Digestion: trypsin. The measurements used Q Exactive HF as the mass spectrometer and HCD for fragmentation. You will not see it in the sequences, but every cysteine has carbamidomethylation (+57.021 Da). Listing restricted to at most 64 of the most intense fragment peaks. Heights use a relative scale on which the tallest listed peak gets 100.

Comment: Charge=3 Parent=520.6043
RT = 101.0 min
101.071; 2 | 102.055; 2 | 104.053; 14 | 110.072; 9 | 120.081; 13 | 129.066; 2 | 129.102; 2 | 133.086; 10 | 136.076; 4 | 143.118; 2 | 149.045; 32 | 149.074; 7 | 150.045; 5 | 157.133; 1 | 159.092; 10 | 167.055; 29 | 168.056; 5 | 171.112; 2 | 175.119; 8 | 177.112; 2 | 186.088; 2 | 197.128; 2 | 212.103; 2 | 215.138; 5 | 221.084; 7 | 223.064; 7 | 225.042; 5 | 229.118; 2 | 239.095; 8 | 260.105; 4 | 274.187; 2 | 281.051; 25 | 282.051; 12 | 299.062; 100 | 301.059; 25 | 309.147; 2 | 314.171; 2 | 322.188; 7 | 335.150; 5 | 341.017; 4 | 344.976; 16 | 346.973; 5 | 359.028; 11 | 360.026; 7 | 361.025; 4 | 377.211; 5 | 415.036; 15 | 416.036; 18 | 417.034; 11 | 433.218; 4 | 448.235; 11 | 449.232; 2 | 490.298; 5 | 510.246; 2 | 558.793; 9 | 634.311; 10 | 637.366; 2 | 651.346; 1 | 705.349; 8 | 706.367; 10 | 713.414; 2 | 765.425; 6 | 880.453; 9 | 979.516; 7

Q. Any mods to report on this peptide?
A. None to report.

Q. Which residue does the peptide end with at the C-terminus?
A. That is arginine (R).

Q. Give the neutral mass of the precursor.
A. 1558.791 Da, from (m/z − 1.00728) × 3.

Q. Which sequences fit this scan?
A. MQAIHVDGAFLTTR - 99%

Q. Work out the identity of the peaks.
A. {"immonium M": 104.05, "immonium F": 120.08, "b12-NH3²⁺": 634.31, "y13-NH3²⁺": 706.37, "y10²⁺": 558.79, "immonium H": 110.07, "y8": 880.45, "y1": 175.12, "y9": 979.52, "y7": 765.43, "y4": 490.30, "y3": 377.21, "b2": 260.11, "y5": 637.37, "immonium Q": 101.07}

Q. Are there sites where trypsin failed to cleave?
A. There are none.

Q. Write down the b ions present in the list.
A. b2.

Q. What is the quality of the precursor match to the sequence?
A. Since the calculated m/z is 520.6048, the error works out to -1.0 ppm.